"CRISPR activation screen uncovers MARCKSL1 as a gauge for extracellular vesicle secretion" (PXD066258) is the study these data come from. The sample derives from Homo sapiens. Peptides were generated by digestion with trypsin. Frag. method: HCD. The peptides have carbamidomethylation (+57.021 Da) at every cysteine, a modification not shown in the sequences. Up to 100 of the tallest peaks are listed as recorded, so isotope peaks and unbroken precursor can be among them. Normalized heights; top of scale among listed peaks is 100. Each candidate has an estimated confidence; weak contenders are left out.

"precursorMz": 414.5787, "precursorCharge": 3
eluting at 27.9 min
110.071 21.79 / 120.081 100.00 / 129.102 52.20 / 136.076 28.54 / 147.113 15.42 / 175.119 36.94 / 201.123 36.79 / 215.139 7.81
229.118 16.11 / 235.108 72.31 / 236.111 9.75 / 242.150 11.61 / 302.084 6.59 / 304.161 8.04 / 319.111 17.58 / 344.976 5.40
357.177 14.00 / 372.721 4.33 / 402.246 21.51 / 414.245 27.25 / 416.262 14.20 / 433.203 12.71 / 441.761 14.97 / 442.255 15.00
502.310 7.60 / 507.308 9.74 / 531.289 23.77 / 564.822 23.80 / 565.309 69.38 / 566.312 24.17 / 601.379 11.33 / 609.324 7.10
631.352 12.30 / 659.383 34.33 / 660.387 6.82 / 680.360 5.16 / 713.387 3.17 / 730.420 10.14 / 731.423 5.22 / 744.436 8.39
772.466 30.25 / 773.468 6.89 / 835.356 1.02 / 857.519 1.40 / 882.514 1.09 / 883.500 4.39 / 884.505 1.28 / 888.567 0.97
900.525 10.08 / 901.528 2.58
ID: IDIQIKDAIGR - 99%
Modified residues: none
Chemical formula: C54H96N16O17
Calculated mass: 1240.7139 Da
Precursor mass error: +0.3 ppm
Intensity explained: 35%
Cleavages seen: 8 of 10
Protein match: Threonine--tRNA ligase 1, cytoplasmic (TARS1, P26639)
Location: 544-554
Neutral mass: 1240.714 Da
Peak labels:
| m/z | ion |
|---|---|
| 175.119 | y1 |
| 416.262 | y4 |
| 531.289 | y5 |
| 659.383 | y6 |
| 772.466 | y7 |
| 900.525 | y8 |
| 507.308 | y9 2+ |
| 564.822 | y10 2+ |
| 229.118 | b2 |
| 882.514 | y8-H2O |
| 883.500 | y8-NH3 |
| 441.761 | y8-H2O 2+ |
| 442.255 | y8-NH3 2+ |
| 201.123 | a2 |
| 242.150 | internal-AIG |
| 357.177 | internal-DIQ |
| 660.387 | y6 isotope |
| 773.468 | y7 isotope |
| 884.505 | y8-NH3 isotope |
| 901.528 | y8 isotope |